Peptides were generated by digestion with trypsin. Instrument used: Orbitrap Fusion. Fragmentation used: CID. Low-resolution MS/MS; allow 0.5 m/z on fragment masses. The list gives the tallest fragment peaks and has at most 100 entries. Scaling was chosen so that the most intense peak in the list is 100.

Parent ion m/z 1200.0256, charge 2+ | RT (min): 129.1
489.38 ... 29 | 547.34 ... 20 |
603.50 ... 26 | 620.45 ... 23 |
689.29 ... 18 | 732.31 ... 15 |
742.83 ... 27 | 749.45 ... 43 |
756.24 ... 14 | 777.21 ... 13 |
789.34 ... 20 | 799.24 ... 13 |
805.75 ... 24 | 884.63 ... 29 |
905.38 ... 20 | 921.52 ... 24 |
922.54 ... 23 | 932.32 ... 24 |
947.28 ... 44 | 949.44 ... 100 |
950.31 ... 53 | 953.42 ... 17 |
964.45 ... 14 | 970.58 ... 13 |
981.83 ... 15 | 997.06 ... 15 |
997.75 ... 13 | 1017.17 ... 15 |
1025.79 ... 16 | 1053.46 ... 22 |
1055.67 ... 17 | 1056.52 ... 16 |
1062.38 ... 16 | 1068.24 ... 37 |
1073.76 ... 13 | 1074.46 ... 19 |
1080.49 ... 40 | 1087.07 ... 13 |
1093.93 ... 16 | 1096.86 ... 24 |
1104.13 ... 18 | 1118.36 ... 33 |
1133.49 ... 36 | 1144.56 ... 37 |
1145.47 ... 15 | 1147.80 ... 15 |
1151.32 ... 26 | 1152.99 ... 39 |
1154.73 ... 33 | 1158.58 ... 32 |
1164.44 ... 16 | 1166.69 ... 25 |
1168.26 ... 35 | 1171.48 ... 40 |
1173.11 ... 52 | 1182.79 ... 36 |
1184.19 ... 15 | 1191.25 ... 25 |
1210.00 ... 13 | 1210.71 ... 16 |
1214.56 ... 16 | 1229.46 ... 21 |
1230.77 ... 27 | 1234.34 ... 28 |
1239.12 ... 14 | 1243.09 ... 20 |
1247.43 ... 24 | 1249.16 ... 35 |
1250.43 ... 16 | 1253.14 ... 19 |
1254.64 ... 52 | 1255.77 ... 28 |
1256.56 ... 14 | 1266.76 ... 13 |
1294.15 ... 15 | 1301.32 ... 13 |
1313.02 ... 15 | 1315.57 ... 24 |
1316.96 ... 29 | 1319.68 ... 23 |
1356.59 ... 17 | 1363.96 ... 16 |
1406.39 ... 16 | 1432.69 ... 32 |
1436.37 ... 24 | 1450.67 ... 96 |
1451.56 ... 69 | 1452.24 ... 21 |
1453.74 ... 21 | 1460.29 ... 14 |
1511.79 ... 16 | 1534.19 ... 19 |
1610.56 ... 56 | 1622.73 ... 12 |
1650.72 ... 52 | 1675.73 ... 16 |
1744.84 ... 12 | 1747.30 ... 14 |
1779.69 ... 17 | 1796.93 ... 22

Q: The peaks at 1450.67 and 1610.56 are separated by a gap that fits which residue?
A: The distance between the peaks is 159.89, which fits the residue mass of cysteine (C) with carbamidomethylation, 160.03.

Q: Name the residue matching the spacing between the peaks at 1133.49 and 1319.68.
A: The match is tryptophan (W): gap 186.19, residue mass 186.08.

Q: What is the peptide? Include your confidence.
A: (tmt)-MQNWC(cam)PSWSEDETLC(cam)AR
How sure: very high, 99%

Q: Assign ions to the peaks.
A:
620.45	y(5)
749.45	y(6) +E
1080.49	y(9) +SED
1450.67	y(12) +PSW
1610.56	y(13) +C(cam)
489.38	b(2) +(tmt)-MQ
789.34	b(4) +NW
949.44	b(5) +C(cam)
1133.49	b(7) +PS
1319.68	b(8) +W
1650.72	b(11) +SED
932.32	b(5)-NH3
921.52	a(5)
1622.73	a(11)
1779.69	b(12) or y(14)-NH3
1191.25	p-H2O^2
950.31	b(5) 13C
1451.56	y(12) 13C